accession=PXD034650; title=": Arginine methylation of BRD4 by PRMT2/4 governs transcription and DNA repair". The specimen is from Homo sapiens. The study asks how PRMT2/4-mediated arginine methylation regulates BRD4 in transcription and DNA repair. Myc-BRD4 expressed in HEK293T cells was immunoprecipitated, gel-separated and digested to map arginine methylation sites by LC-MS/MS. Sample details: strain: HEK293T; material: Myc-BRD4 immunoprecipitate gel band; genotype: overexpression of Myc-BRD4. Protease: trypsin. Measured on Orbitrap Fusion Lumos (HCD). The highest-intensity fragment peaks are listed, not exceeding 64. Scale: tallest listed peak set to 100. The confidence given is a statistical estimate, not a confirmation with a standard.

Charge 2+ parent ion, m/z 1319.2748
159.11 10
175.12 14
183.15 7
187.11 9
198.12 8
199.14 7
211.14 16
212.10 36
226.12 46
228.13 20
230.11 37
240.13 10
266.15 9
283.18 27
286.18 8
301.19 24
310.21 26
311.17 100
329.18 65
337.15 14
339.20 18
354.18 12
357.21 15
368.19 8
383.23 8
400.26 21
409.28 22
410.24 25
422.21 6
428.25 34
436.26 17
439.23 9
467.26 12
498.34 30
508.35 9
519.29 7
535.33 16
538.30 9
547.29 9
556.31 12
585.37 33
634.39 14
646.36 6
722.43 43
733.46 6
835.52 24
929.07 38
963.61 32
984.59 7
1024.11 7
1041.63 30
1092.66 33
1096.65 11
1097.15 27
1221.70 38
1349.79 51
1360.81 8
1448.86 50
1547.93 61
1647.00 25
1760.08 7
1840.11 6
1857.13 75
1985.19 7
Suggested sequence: AASVVQPQPLVVVKEEKIHSPIIR, probability 99%
Mods: none
Elemental formula: C120H205N33O33
Calculated mass: 2636.5378 Da
Matched intensity: 90%
Backbone bonds with an ion: 19 of 23
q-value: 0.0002
Species: Homo sapiens
Neutral mass: 2636.535 Da
Order not fixed by the main ion series: A1-S3, P21-I23
Peak labels:
159.11 10 internal SV-CO
175.12 14 y(1)
183.15 7 internal PL-CO
187.11 9 internal SV
198.12 8 internal QP-CO
199.14 7 internal VV
211.14 16 internal PL
212.10 36 b(3)-H2O
226.12 46 internal QP
228.13 20 internal VQ
230.11 37 b(3)
240.13 10 none
266.15 9 none
283.18 27 none
286.18 8 internal SVV
301.19 24 a(4)
310.21 26 internal PLV
311.17 100 b(4)-H2O
329.18 65 b(4)
337.15 14 none
339.20 18 internal QPL
354.18 12 internal QPQ
357.21 15 internal VKE
368.19 8 none
383.23 8 none
400.26 21 a(5)
409.28 22 internal PLVV
410.24 25 b(5)-H2O
422.21 6 none
428.25 34 b(5)
436.26 17 internal PQPL
439.23 9 none
467.26 12 none
498.34 30 y(4)
508.35 9 internal PLVVV
519.29 7 none
535.33 16 internal PQPLV
538.30 9 b(6)-H2O
547.29 9 none
556.31 12 b(6)
585.37 33 y(5)
634.39 14 internal PQPLVV
646.36 6 none
722.43 43 y(6)
733.46 6 none
835.52 24 y(7)
929.07 38 y(16)^2+
963.61 32 y(8)
984.59 7 y(17)-NH3^2+
1024.11 7 none
1041.63 30 y(18)^2+
1092.66 33 y(9)
1096.65 11 y(19)-H2O^2+
1097.15 27 y(19)-NH3^2+
1221.70 38 y(10)
1349.79 51 y(11)
1360.81 8 none
1448.86 50 y(12)
1547.93 61 y(13)
1647.00 25 y(14)
1760.08 7 y(15)
1840.11 6 y(16)-NH3
1857.13 75 y(16)
1985.19 7 y(17)